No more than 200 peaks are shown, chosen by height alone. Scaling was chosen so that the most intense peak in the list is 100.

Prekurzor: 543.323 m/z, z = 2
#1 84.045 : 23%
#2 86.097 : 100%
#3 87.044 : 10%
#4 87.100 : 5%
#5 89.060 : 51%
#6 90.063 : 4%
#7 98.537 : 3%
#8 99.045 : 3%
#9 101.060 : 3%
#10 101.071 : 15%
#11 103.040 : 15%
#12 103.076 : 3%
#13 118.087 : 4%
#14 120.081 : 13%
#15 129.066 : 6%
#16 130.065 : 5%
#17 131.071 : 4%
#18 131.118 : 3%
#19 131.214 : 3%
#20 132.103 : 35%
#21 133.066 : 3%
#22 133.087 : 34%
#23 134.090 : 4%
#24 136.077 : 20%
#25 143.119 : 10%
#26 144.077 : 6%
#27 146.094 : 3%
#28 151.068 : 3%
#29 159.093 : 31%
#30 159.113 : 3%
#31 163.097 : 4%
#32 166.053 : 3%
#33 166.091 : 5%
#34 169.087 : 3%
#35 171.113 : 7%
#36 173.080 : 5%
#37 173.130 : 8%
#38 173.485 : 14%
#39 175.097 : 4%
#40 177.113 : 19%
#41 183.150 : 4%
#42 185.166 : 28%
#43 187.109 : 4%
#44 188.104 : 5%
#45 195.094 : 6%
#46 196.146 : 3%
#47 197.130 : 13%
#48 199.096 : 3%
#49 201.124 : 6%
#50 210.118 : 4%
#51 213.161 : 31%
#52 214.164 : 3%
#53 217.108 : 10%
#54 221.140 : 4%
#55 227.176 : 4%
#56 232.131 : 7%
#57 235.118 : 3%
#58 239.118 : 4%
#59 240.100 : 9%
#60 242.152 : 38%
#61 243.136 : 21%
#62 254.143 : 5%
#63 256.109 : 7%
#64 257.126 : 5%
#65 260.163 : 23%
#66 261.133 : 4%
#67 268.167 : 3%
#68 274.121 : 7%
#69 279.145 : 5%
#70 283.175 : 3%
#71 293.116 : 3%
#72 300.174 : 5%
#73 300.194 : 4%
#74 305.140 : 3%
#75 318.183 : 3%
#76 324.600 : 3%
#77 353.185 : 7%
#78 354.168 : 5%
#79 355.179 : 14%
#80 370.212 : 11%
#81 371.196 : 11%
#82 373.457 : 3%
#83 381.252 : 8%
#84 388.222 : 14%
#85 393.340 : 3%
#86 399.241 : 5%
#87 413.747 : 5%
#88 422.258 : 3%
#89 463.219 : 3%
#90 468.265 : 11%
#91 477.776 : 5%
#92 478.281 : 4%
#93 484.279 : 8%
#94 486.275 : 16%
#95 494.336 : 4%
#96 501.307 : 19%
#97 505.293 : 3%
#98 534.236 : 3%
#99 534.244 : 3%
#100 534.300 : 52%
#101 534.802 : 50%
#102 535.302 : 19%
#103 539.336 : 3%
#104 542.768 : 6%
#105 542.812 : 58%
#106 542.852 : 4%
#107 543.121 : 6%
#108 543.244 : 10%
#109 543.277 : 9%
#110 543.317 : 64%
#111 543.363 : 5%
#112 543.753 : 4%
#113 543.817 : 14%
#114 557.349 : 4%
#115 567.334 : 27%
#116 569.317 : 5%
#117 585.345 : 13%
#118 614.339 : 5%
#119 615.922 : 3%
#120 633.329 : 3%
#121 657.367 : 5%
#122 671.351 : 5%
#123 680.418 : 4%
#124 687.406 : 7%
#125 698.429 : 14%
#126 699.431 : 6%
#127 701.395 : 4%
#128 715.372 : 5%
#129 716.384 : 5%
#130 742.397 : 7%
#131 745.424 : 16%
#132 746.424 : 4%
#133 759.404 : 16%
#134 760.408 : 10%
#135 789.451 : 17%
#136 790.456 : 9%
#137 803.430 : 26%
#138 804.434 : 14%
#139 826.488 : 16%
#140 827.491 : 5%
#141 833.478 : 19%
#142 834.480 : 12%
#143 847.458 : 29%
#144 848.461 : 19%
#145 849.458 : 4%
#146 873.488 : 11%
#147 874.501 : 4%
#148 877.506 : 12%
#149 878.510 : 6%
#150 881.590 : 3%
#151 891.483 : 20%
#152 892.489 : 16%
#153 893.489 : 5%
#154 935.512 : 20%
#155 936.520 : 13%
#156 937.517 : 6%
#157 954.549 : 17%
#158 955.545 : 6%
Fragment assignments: y1 (132.103); y2 (260.163); y3 (388.222); y4 (501.307); y6 (687.406); y7 (873.488); b2 (213.161); b3 (399.241); b4 (486.275); b5 (585.345); b6 (698.429); b7 (826.488); b8 (954.549); y2-H2O (242.152); y2-NH3 (243.136); y3-H2O (370.212); y3-NH3 (371.196); y4-NH3 (484.279); b4-H2O (468.265); b5-H2O (567.334); b6-H2O (680.418); a2 (185.166); a5 (557.349); int(SVL) (300.194); imm Q-NH3 (84.045); imm L/I (86.097); imm Q (101.071); imm W (159.093); imm L/I isotope (87.100); b2 isotope (214.164); b6 isotope (699.431); b7 isotope (827.491); b8 isotope (955.545)
Hits:
1) VLWSVLQQI (99%)
Cleavages seen: 7 of 8; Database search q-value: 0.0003; Stretches of unproven order: V1-L2

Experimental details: The material is from Homo sapiens. Experimental condition: run type: fraction series; strain: SK-N-MC expressing HLA-A*02:01; material: cells; health: Ewing sarcoma; treatment: interferon gamma; dose: 100 IU/mL; time: 24 h; extract: HLA class I peptides (bb7.2 immunoprecipitation); fraction: 2. The analysis was done without digesting the sample with a protease. Spectra from Orbitrap Fusion, fragmentation method HCD.